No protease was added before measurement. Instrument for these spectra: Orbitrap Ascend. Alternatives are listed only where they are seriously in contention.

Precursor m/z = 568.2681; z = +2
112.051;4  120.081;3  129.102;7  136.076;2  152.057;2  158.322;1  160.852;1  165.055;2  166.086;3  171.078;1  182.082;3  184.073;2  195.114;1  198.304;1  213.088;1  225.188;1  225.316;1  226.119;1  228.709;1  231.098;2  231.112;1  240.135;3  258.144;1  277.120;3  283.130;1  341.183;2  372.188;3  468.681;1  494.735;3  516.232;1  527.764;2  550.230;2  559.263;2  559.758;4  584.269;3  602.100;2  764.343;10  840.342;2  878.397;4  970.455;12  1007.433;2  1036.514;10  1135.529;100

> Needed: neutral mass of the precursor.
M = (m/z − 1.00728) × 2 = 1134.522 Da.

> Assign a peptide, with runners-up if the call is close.
KENPDKEEF
Probability: 99%

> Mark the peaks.
imm. F at 120.08; y1 at 166.09; b4-H2O^2 at 226.12; b2-H2O at 240.14; b2 at 258.14; y2-H2O at 277.12; int(PDK) at 341.18; b3 at 372.19; p-H2O^2 at 559.26; p-NH3^2 at 559.76; b5 at 584.27; y6 at 764.34; y7 at 878.40; b8 at 970.46; y8 at 1007.43; p at 1135.53

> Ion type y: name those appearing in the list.
y1, y6, y7 and y8.